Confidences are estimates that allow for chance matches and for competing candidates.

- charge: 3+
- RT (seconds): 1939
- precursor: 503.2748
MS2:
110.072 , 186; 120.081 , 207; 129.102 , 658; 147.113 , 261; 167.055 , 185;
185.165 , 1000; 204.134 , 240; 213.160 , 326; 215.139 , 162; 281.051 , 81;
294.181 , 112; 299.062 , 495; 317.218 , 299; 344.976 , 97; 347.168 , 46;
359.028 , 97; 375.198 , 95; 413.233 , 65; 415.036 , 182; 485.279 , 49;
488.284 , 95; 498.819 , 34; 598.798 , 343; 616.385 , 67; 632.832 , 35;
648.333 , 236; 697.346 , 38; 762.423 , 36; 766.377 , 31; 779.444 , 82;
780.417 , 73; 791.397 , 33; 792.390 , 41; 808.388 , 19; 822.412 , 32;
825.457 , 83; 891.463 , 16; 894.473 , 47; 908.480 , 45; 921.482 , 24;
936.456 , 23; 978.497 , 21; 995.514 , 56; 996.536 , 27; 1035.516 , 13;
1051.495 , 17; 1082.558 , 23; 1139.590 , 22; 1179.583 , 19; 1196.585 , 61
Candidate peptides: {"VIVGGSSEYKINNK": "99%"}
Mods: none; Chemical formula: C66H110N18O22; Calculated monoisotopic mass: 1506.8042 Da; Error: -1.1 ppm; Cleavages seen: 10 of 13; Protein: Structural maintenance of chromosomes protein 1A (Smc1a, Q9CU62); Position in protein: 97-110; Neutral mass: 1506.803 Da
Peak assignments: 129.10 is y1-H2O, 147.11 is y1, 185.17 is a2, 213.16 is b2, 375.20 is y3, 488.28 is y4, 598.80 is y11++, 616.39 is y5, 648.33 is y12++, 762.42 is y6-NH3, 779.44 is y6, 891.46 is y7-NH3, 908.48 is y7, 978.50 is y8-NH3, 995.51 is y8, 1082.56 is y9, 1196.59 is y11

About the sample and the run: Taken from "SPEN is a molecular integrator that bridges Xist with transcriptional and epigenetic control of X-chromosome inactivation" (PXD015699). The sample under study is from Mus musculus. Experimental condition: material: nuclear extract; extract: GFP-trap immunoprecipitate. Enzyme: trypsin. How were the spectra acquired? On Q Exactive HF-X, using HCD.